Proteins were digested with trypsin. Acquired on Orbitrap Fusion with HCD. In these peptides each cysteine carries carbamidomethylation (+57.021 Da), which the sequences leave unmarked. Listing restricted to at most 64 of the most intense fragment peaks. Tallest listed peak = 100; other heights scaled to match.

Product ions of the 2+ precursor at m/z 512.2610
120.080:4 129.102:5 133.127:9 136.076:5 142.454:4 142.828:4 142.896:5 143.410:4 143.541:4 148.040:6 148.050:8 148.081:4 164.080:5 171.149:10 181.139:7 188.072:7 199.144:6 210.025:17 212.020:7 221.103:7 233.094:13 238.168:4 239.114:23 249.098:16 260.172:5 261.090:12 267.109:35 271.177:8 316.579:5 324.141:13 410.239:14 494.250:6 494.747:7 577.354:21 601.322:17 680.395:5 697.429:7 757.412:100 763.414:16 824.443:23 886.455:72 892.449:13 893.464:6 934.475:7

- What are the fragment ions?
  120.08 [F immonium], 181.14 [y1+], 239.11 [a2+], 249.10 [b2-H2O+], 267.11 [b2+], 324.14 [y2-NH3+], 601.32 [y4+], 757.41 [y6+], 886.46 [y7+]

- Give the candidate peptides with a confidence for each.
  HEGVFICR[Label:13C(6)] - 98%

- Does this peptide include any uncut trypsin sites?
  Zero.

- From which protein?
  rRNA 2'-O-methyltransferase fibrillarin (FBL, P22087), residues 93 to 100.

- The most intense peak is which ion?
  It is y6+ at m/z 757.412: the last 6 residues (GVFICR), charge 1+.

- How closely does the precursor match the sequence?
  By calculation the m/z is 512.2604, which means an error of +1.1 ppm.